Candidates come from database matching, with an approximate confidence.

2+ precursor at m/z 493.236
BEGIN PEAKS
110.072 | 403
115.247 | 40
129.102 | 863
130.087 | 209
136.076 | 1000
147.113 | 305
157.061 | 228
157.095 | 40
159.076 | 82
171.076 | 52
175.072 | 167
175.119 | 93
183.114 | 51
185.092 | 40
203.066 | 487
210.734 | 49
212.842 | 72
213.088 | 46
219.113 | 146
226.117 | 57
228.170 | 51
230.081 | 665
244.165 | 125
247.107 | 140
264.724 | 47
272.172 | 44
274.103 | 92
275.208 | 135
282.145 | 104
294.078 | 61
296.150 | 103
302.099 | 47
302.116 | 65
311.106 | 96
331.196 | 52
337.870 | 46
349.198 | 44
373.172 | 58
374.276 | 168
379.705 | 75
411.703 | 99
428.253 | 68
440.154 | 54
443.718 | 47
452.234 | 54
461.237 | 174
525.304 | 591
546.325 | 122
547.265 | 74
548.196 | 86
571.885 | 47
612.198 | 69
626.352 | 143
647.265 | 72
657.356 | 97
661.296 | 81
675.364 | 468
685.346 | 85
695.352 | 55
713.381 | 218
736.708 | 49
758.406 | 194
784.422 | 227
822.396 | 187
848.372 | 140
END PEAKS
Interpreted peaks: 129.102 = y1-H2O | 130.087 = y1-NH3 | 136.076 = immonium Y | 147.113 = y1 | 247.107 = b2-CH4SO | 275.208 = y2 | 302.099 = int(EGD) | 311.106 = b2 | 374.276 = y3 | 379.705 = y7-CH4SO²⁺ | 411.703 = y7²⁺ | 461.237 = precursor-CH4SO²⁺ | 546.325 = y5 | 548.196 = b5-CH4SO | 612.198 = b5 | 647.265 = b6-CH4SO | 657.356 = y6-H2O | 675.364 = y6 | 758.406 = y7-CH4SO | 822.396 = y7
Candidates, best first:
1) YM(ox)EGDVKK (prob. 99%)
Chemical formula: C42H68N10O15S; Calculated mass: 984.4586 Da; Matched intensity: 45%; Precursor neutral mass: 984.457 Da; Termini: one end was not made by the enzyme; Stretches of unproven order: G4-D5

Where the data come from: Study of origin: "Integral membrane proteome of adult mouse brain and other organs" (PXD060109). The material is from Mus musculus. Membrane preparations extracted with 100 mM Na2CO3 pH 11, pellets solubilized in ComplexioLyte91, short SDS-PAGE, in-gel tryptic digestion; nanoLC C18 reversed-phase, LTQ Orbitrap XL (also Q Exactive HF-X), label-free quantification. The sample: genotype: wild type; material: kidney; extract: integral membrane fraction (carbonate-extracted); time: adult. The peptides result from digestion with trypsin.